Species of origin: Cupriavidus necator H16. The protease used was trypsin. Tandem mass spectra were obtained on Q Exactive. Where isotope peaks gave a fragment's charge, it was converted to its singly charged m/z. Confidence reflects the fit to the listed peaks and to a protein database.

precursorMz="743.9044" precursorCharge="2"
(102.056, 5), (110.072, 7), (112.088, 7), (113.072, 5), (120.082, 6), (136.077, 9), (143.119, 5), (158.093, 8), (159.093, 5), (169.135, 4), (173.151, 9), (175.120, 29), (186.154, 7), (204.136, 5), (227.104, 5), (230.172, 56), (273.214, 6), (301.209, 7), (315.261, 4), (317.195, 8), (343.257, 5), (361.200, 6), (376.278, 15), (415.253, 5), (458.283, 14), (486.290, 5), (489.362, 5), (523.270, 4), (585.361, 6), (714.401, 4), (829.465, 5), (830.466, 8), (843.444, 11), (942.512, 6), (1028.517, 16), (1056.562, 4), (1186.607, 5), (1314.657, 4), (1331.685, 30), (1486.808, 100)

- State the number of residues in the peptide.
  12 amino acid residues.

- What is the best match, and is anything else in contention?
  (tmt)-ANAVQ(deam)EVVEAAR (99%)

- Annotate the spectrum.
  1486.81 (prec), 230.17 (tag ion), 175.12 (y1), 843.44 (b6), 158.09 (y1-NH3), 317.20 (y3), 301.21 (b1), 112.09 (immonium R-NH3), 273.21 (a1), 585.36 (b4), 942.51 (b7), 1186.61 (y11), 415.25 (b2), 486.29 (b3), 102.06 (immonium E), 714.40 (b5)

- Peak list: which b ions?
  b1, b2, b3, b4, b5, b6 and b7.

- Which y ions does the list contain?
  y1, y3 and y11.

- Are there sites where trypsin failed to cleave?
  Count: 0.

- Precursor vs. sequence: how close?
  The m/z should be 743.9068 in theory, so the error is -3.2 ppm.